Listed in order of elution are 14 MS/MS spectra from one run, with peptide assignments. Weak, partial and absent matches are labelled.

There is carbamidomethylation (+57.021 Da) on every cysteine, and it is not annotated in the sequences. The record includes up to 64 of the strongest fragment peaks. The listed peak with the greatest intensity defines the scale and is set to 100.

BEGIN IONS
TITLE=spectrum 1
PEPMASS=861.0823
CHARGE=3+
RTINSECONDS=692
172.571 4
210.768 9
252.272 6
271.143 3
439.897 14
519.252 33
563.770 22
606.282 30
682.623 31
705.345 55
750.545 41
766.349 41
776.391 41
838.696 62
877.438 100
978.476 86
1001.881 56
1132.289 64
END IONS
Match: TTRPQPDTAGTTTSTSTTAVSSQER [fairly confident, 90%]
Share of listed intensity explained: 53%
Cleavages seen: 7 of 24
Explained peaks:
y4	519.252
y5	606.282
y6	705.345
y7	776.391
y8	877.438
y9	978.476
b11 2+	563.770

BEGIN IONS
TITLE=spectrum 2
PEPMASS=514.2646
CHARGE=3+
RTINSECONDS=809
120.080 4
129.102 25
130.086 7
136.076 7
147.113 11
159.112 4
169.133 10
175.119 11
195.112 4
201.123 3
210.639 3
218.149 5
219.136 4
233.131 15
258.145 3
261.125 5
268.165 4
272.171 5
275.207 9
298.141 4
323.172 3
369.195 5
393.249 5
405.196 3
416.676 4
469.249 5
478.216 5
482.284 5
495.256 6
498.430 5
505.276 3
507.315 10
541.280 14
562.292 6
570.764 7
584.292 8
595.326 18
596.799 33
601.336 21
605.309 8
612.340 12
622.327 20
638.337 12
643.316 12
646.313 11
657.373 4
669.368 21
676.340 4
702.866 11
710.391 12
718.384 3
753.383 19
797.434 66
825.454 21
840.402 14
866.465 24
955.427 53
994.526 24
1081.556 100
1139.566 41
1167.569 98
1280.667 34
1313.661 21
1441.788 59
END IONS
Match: M[+15.9949]LAQSGAIDRYTAK [confident, 99%]
Share of listed intensity explained: 34%
Cleavages seen: 9 of 13
Explained peaks:
y1	147.113
y2	218.149
y6	753.383
y7	866.465
y8 2+	469.249
y9	994.526
y10	1081.556
y10 2+	541.280
y11 2+	605.309
y12	1280.667
b2	261.125
y1-H2O	129.102
y1-NH3	130.086
y2-NH3	201.123
y11-NH3 2+	596.799
b3-CH4SO	268.165
a2	233.131
imm(Y)	136.076

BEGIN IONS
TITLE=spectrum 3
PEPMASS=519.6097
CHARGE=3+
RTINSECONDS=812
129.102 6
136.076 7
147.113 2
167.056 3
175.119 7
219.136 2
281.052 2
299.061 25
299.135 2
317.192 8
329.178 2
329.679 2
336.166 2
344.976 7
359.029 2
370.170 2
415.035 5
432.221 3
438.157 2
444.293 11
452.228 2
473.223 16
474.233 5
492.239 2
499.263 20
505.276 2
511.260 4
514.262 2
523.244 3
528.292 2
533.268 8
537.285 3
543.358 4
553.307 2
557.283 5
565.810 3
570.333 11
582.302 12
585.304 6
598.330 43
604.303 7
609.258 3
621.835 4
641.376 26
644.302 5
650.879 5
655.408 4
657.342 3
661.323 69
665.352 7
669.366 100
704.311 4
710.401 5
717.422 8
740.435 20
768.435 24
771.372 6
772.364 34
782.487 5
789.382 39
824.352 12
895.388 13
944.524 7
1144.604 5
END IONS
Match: RADVGVAVQGATDAAR [confident, 99%]
Share of listed intensity explained: 64%
Cleavages seen: 10 of 15
Explained peaks:
y1	175.119
y3	317.192
y4	432.221
y5	533.268
y6	604.303
y7	661.323
y8	789.382
b5	499.263
b6	598.330
b7	669.366
b8	768.435
y7-NH3	644.302
y8-H2O	771.372
y8-NH3	772.364
a6	570.333
a7	641.376
a8	740.435

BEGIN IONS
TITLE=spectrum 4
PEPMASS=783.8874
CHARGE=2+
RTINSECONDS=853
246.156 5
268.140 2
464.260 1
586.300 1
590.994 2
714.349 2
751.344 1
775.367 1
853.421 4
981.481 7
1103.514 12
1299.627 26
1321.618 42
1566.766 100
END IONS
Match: [-17.0265]-QRPVPYEQPQDAR [fairly confident, 90%]
Share of listed intensity explained: 98%
Cleavages seen: 5 of 12
Explained peaks:
y2	246.156
y5	586.300
y6	714.349
y9	1103.514
y11	1299.627
b2	268.140
b4	464.260
b7	853.421
b8	981.481
b11	1321.618
precursor-NH3 2+	775.367
precursor	1566.766

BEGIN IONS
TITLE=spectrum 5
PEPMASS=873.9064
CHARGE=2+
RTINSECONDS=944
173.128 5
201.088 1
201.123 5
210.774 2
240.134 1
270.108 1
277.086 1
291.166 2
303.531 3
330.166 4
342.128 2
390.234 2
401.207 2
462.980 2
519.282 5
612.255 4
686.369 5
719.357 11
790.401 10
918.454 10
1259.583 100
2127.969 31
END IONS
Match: SLEASPDEQAAEEVGSK [confident, 99%]
Share of listed intensity explained: 76%
Cleavages seen: 10 of 16
Explained peaks:
y3	291.166
y4	390.234
y5	519.282
y7	719.357
y8	790.401
y9	918.454
y12	1259.583
b2	201.123
b3	330.166
b4	401.207
a2	173.128
EA internal	201.088
PDE internal	342.128

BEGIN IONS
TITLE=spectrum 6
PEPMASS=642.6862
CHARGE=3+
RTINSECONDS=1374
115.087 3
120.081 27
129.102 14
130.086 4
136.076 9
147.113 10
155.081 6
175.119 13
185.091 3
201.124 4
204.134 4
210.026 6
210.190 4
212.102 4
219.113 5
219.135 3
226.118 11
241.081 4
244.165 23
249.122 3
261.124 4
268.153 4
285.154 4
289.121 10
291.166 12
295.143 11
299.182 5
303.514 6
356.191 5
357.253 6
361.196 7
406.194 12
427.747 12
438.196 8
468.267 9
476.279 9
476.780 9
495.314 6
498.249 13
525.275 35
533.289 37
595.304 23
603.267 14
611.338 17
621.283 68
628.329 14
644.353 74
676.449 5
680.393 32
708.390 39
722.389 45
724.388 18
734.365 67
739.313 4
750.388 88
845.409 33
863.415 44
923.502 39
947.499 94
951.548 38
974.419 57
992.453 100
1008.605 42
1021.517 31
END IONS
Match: AARPEPQPGAPPETLGIPK [fairly confident, 90%]
Share of listed intensity explained: 31%
Cleavages seen: 8 of 18
Explained peaks:
y1	147.113
y2	244.165
y3	357.253
y8 2+	427.747
y9	951.548
y9 2+	476.279
b3	299.182
b5	525.275
b7	750.388
y1-H2O	129.102
y1-NH3	130.086
y13-NH3 2+	644.353
a2	115.087
a7	722.389
PGA internal	226.118
PPETLG internal	595.304
PETLGI internal	611.338
y9 2+ 13C	476.780

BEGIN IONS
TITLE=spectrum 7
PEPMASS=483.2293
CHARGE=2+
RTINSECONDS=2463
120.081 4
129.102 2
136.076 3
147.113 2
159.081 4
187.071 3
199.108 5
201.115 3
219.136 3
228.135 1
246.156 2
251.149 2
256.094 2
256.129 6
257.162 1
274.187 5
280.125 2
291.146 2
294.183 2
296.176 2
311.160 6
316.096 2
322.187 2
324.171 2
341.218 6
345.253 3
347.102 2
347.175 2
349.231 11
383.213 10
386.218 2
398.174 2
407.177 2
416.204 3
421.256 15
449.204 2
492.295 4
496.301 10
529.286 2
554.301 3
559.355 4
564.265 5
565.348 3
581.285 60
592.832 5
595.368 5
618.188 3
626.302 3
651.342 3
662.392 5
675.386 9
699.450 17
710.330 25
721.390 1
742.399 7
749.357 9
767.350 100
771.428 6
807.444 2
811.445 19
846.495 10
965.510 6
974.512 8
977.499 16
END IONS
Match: TPSPM[+15.9949]GGFR [leaning, 70%]
Explained peaks:
y2	322.187
y7	767.350
b2	199.108
imm(F)	120.081

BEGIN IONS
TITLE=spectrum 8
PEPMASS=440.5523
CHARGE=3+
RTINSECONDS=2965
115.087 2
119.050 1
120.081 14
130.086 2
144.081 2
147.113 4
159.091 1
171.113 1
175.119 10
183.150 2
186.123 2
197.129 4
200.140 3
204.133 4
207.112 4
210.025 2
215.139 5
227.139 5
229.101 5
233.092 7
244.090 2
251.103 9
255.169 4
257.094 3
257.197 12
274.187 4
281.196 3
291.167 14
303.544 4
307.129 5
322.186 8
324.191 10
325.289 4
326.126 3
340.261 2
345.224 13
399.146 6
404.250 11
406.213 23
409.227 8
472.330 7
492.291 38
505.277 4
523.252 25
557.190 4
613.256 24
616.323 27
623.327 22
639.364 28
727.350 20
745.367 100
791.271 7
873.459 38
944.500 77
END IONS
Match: YDPAKEFFFR [confident, 99%]
Share of listed intensity explained: 47%
Cleavages seen: 6 of 9
Explained peaks:
y1	175.119
y2	322.186
y4	616.323
y5	745.367
y6	873.459
y7	944.500
y5-H2O	727.350
a2	251.103
AK internal	200.140
imm(F)	120.081

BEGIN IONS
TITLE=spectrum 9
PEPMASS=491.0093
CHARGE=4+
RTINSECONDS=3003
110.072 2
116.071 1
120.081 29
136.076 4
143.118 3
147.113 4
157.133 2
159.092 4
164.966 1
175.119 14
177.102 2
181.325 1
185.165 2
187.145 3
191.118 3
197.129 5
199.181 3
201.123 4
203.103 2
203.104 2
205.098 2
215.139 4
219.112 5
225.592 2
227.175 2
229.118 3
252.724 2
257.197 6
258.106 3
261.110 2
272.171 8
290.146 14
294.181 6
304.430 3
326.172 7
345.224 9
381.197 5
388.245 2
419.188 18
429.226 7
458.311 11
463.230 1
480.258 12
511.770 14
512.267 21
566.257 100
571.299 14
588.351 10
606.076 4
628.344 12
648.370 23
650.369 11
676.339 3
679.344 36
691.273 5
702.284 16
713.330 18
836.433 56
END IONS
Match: LTELANKHDFLIFEDR [fairly confident, 90%]
Share of listed intensity explained: 54%
Cleavages seen: 7 of 15
Explained peaks:
y1	175.119
y2	290.146
y3	419.188
y4	566.257
y5	679.344
b2	215.139
b9 2+	511.770
b14 2+	836.433
b2-H2O	197.129
b3-H2O	326.172
a2	187.145
LI-CO internal	199.181
LI internal	227.175
imm(H)	110.072
imm(F)	120.081

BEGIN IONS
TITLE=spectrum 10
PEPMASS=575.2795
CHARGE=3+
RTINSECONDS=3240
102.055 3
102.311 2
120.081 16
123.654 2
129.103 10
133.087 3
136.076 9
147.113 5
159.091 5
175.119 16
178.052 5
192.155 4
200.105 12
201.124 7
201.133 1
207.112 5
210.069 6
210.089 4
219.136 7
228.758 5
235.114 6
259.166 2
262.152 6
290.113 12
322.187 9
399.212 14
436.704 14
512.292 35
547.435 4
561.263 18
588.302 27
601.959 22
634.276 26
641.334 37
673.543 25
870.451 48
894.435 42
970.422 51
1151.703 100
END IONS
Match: [-17.0265]-QLHFSCVDLELHSR [fairly confident, 90%]
Share of listed intensity explained: 31%
Cleavages seen: 6 of 13
Explained peaks:
y1	175.119
y2	262.152
y3	399.212
y3 2+	200.105
y4	512.292
y5	641.334
b8	970.422
b2-H2O	207.112
imm(E)	102.055
imm(F)	120.081

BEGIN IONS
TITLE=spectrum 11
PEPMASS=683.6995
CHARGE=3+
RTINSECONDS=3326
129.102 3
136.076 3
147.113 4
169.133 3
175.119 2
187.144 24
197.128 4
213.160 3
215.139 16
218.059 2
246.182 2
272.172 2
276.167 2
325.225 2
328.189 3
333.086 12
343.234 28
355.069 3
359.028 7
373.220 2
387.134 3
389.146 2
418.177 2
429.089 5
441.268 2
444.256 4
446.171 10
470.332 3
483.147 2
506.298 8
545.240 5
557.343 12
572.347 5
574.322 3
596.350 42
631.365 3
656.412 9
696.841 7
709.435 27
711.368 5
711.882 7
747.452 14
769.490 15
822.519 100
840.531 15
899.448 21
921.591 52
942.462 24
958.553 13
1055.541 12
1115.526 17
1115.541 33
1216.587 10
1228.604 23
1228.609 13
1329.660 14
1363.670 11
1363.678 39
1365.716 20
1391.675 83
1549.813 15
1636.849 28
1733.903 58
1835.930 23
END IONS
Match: TLTPSQFCRPLEIYPVK [confident, 99%]
Share of listed intensity explained: 22%
Cleavages seen: 9 of 16
Explained peaks:
y1	147.113
y2	246.182
y3	343.234
y4	506.298
y8	958.553
y12	1549.813
y13	1636.849
y14	1733.903
b2	215.139
y1-H2O	129.102
y3-H2O	325.225
b2-H2O	197.128
a2	187.144
imm(Y)	136.076
Looks chimeric with: GCDLVIIPAGVPR (2+), giving y1 175.119, b2 218.059, y2 272.172, b3 333.086, b4 446.171, b5 545.240, y6 596.350, y7 709.435, y8 822.519, y9 921.591

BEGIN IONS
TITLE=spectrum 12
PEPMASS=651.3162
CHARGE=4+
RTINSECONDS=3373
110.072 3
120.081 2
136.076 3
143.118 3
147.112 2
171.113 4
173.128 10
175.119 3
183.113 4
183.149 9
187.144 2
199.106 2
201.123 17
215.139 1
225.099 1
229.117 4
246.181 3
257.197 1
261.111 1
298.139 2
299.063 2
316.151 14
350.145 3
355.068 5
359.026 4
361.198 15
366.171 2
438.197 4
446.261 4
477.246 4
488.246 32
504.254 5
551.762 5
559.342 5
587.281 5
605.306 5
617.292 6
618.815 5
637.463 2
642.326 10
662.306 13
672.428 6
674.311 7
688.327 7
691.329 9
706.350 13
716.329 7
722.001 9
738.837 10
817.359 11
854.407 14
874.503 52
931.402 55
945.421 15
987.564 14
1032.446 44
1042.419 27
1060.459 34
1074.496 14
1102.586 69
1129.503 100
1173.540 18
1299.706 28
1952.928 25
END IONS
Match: EVPIPDHLDIYHLDQEAEPSER [fairly confident, 90%]
Share of listed intensity explained: 23%
Cleavages seen: 10 of 21
Explained peaks:
y1	175.119
y4	488.246
y5	617.292
y6	688.327
y7	817.359
y8	945.421
y9	1060.459
y10	1173.540
y10 2+	587.281
y18 3+	722.001
b2	229.117
b12 3+	477.246
b12-H2O 2+	706.350
a2	201.123
AEP internal	298.139
PDH internal	350.145
imm(H)	110.072
imm(Y)	136.076

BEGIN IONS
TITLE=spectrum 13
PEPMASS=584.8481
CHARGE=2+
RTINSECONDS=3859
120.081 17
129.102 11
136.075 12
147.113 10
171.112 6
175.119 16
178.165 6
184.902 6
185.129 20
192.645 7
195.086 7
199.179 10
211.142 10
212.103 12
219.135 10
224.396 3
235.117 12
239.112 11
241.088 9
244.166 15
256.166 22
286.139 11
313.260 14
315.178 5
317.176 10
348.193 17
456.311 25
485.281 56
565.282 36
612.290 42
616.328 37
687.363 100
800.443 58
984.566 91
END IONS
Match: ALALLAMPGVGR [confident, 99%]
Share of listed intensity explained: 55%
Cleavages seen: 7 of 11
Explained peaks:
y1	175.119
y5	485.281
y6	616.328
y7	687.363
y8	800.443
y10	984.566
b2	185.129
b3	256.166

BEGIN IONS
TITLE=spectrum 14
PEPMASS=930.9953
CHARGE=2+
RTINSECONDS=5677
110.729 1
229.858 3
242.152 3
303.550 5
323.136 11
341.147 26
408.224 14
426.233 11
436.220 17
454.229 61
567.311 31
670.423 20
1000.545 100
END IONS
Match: [-17.0265]-QQTLLFFPSTALQQQK [fairly confident, 90%]
Share of listed intensity explained: 85%
Cleavages seen: 4 of 15
Explained peaks:
y9	1000.545
b3	341.147
b4	454.229
b5	567.311
b3-H2O	323.136
b4-H2O	436.220
a4	426.233

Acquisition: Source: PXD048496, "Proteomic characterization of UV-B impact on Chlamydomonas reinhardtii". The sample comes from Chlamydomonas reinhardtii. Sample details: material: cells, membrane-enriched pellet; treatment: UV-B; time: 16 h; medium: High Salt Medium. The digesting enzyme was trypsin. Mass spectrometer: Q Exactive HF.